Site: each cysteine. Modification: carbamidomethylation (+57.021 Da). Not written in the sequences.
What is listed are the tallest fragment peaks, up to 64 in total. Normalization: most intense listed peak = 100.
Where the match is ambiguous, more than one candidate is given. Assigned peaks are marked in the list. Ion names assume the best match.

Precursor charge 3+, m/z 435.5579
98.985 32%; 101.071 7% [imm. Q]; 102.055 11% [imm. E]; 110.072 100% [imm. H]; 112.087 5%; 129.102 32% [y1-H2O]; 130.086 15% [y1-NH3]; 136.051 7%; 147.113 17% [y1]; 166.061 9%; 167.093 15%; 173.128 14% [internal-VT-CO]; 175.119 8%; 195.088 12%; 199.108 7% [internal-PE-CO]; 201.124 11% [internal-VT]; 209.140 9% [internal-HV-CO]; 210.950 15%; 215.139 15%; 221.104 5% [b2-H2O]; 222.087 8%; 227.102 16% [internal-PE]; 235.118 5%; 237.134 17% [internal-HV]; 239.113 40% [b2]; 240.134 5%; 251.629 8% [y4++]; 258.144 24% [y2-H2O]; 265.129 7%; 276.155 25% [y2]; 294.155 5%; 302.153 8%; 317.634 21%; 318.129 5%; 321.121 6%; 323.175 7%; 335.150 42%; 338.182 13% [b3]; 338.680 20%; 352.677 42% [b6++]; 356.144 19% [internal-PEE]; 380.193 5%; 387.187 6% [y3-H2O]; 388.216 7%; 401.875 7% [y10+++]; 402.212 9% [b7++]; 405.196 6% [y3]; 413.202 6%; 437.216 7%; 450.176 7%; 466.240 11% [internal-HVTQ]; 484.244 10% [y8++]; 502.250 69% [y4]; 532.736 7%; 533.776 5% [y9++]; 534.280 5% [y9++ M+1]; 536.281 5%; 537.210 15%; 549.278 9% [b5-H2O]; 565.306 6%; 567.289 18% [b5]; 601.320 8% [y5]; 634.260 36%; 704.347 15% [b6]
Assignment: THVTQHVPEEK
Assignment confidence: near certain
Theoretical neutral mass: 1303.6521 Da; Bonds covered: 9 of 10; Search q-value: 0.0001

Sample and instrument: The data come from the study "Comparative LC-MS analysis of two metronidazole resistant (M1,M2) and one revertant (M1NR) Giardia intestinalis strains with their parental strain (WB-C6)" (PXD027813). The sample originates from Giardia lamblia ATCC 50803. The proteins had been digested by trypsin. Fragmentation: HCD; instrument: Q Exactive Plus.